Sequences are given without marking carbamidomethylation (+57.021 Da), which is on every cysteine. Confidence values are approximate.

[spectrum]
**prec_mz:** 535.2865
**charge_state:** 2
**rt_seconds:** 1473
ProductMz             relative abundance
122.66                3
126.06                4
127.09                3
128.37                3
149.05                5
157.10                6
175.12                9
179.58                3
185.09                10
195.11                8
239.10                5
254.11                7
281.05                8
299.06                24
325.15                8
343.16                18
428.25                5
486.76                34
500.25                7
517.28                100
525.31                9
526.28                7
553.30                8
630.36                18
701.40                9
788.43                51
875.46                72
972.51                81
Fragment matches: y1 +R 175.12, y5 517.28, y6 +L 630.36, y7 +A 701.40, y8 +S 788.43, y9 +S 875.46, y10 +P 972.51, y10^2+ 486.76, b2 +PP 195.11, b6 553.30, y5-NH3 500.25, a6 525.31, precursor-H2O^2+ 526.28, int(PS-CO) 157.10, int(PS) 185.09, int(PSSA) 343.16
Putative peptide: PPSSALPSGTR
Confidence: 0.99
Calculated mass: 1068.5564 Da | Precursor mass error: +1.9 ppm | Cleavages seen: 7 of 10 | Taxon: Homo sapiens | Residues the ladder does not order: P7-T10

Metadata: Sample source (organism): Homo sapiens. MS/MS fragmentation: HCD.